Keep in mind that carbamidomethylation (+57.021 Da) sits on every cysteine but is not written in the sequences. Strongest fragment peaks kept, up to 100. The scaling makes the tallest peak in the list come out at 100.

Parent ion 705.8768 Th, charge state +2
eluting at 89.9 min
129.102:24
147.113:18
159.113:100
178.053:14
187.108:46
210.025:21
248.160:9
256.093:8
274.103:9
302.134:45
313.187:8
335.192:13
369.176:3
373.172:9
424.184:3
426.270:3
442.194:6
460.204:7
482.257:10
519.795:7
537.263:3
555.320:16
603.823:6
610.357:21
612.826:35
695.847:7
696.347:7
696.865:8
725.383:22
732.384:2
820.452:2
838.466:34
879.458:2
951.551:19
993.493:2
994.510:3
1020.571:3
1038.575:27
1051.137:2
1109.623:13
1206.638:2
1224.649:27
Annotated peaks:
147.113  y1
248.160  y2
335.192  y3
482.257  y4
610.357  y5
725.383  y6
838.466  y7
951.551  y8
1038.575  y9
519.795  y9 2+
1109.623  y10
1224.649  y11
612.826  y11 2+
187.108  b2
302.134  b3
373.172  b4
460.204  b5
129.102  y1-H2O
820.452  y7-H2O
1020.571  y9-H2O
1206.638  y11-H2O
603.823  y11-H2O 2+
442.194  b5-H2O
159.113  a2
256.093  int DAS-H2O
274.103  int DAS
Candidates:
1) SVDASLLDKFSTK	0.99
Mods: none
Molecular formula: C62H103N15O22
Theoretical neutral mass: 1409.7402 Da
Mass error: -0.8 ppm
Explained intensity: 83%
Protein: T20D4.11-like domain-containing protein (CELE_T13F3.6, O18089)
Species: Caenorhabditis elegans
Order taken from the database: S1-V2

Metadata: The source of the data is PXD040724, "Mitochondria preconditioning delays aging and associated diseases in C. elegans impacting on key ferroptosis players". This one is from Caenorhabditis elegans. The sample: material: whole worms; extract: tryptic digest of worm lysate. Enzymatic digestion was performed using trypsin. Instrument = Q Exactive.